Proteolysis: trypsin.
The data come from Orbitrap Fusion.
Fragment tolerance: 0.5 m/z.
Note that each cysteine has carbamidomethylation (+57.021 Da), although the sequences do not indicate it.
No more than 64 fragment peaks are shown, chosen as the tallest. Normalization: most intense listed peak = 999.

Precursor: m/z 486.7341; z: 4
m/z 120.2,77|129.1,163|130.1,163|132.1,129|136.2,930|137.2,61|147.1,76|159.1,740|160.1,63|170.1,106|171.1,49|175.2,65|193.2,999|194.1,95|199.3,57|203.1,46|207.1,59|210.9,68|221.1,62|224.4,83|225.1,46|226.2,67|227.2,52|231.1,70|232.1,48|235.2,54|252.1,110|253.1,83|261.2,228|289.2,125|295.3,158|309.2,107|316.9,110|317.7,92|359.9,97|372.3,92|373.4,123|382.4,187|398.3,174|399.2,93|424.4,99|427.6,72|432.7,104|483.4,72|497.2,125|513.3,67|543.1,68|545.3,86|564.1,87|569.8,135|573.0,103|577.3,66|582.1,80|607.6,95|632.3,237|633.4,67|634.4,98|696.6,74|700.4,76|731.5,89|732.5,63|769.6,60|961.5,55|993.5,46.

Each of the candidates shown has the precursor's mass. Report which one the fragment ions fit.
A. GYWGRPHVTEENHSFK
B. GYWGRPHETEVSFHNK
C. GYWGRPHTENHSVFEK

B

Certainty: confident, 99%
Ion assignments: 120.2 = immonium F, 129.1 = y1-H2O, 130.1 = y1-NH3, 136.2 = immonium Y, 147.1 = y1, 159.1 = immonium W, 193.2 = a2, 203.1 = b2-H2O, 221.1 = b2, 261.2 = y2, 316.9 = y5^2+, 398.3 = y3, 545.3 = y4, 607.6 = b10^2+, 632.3 = y5, 633.4 = y5 13C, 731.5 = y6, 769.6 = y13^2+, 961.5 = y8